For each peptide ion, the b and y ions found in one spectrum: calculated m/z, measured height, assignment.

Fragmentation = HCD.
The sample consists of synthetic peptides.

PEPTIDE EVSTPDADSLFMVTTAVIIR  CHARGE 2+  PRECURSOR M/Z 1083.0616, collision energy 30
175.119  19 <y1>
229.118  32 <b2>
288.203  6 <y2>
316.150  6 <b3>
401.287  23 <y3>
500.355  14 <y4>
571.393  14 <y5>
672.440  20 <y6>
773.488  75 <y7>
872.556  52 <y8>
874.966  26 <y16++>
1003.597  73 <y9>
1150.665  100 <y10>
1263.749  21 <y11>
1350.781  40 <y12>
1465.808  24 <y13>
1536.845  17 <y14>
1651.872  4 <y15>
1748.925  37 <y16>

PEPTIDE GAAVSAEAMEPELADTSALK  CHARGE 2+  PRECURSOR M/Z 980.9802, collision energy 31
129.066  9 <b2>
147.113  7 <y1>
200.103  46 <b3>
260.197  4 <y2>
299.171  11 <b4>
331.234  4 <y3>
386.203  8 <b5>
418.266  11 <y4>
519.314  25 <y5>
586.283  10 <b7>
634.341  16 <y6>
657.320  7 <b8>
705.378  14 <y7>
788.361  4 <b9>
818.462  10 <y8>
947.504  3 <y9>
1044.557  100 <y10>
1173.600  28 <y11>
1304.640  32 <y12>
1375.677  25 <y13>
1504.720  15 <y14>
1575.757  8 <y15>
1662.789  13 <y16>

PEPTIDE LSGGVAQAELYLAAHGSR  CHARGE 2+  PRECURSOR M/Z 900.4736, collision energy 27
315.166  22 <b4>
319.172  54 <y3>
414.235  22 <b5>
456.231  24 <y4>
527.268  65 <y5>
598.306  58 <y6>
613.330  30 <b7>
693.860  23 <y13++>
711.390  47 <y7>
800.416  42 <y16++>
843.932  21 <y17++>
874.453  80 <y8>
987.537  46 <y9>
1116.580  59 <y10>
1187.617  100 <y11>
1315.675  73 <y12>
1386.712  100 <y13>